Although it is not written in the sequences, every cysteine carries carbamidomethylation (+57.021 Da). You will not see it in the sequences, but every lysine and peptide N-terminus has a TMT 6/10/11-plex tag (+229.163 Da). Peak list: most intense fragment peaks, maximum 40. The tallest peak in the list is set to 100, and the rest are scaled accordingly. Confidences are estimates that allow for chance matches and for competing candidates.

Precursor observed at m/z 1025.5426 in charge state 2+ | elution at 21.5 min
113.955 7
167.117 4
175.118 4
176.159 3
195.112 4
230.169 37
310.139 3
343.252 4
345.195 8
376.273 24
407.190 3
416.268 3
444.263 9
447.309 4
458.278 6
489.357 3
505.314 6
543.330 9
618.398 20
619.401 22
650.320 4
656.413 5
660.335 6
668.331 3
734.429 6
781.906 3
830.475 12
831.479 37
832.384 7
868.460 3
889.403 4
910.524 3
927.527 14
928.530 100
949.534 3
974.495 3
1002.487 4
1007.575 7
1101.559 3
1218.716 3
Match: IDSDGDGLVTTEELK
Conf.: very strong
PTMs: only the fixed ones
Elemental formula: C82[13C]8H150N18[15N]2O33
Theoretical neutral mass: 2049.0883 Da
Explained intensity: 34%
Bonds covered: 10 of 14
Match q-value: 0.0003
Neutral mass: 2049.071 Da
Residues the ladder does not order: S3-D4, G5-D6, T10-E12
Assigned peaks:
| m/z | ion |
|---|---|
| 230.169 | whole tag |
| 343.252 | b1 |
| 376.273 | y1 |
| 458.278 | b2 |
| 489.357 | y2 |
| 618.398 | y3 |
| 660.335 | b4 |
| 830.475 | y5-H2O |
| 832.384 | b6 |
| 889.403 | b7 |
| 949.534 | y6 |
| 974.495 | a8 |
| 1002.487 | b8 |
| 1101.559 | b9 |
| 1218.716 | y9 |

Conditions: The digestion used trypsin. The fragmentation method was HCD.